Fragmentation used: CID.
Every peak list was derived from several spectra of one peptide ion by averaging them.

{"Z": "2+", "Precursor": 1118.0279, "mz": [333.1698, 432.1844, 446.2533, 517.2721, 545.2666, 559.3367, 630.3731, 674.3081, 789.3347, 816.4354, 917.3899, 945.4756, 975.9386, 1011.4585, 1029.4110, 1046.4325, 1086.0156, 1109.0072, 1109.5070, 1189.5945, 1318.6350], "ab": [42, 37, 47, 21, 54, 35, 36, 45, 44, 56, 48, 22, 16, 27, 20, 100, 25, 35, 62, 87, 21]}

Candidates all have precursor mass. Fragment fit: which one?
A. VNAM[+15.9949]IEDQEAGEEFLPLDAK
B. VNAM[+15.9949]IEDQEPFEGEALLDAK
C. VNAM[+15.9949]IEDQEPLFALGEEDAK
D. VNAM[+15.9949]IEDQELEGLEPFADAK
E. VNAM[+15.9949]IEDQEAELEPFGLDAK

B.

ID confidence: 99%
Fragment ions: 333.1698 = y3; 446.2533 = y4; 559.3367 = y5; 630.3731 = y6; 816.4354 = y8; 945.4756 = y9; 1189.5945 = y11; 1318.6350 = y12; 975.9386 = y17 2+; 1011.4585 = y18 2+; 432.1844 = b4; 545.2666 = b5; 674.3081 = b6; 789.3347 = b7; 917.3899 = b8; 1046.4325 = b9; 1029.4110 = b9-NH3; 517.2721 = a5; 1086.0156 = precursor-CH4SO 2+; 1109.0072 = precursor-H2O 2+; 1109.5070 = precursor-NH3 2+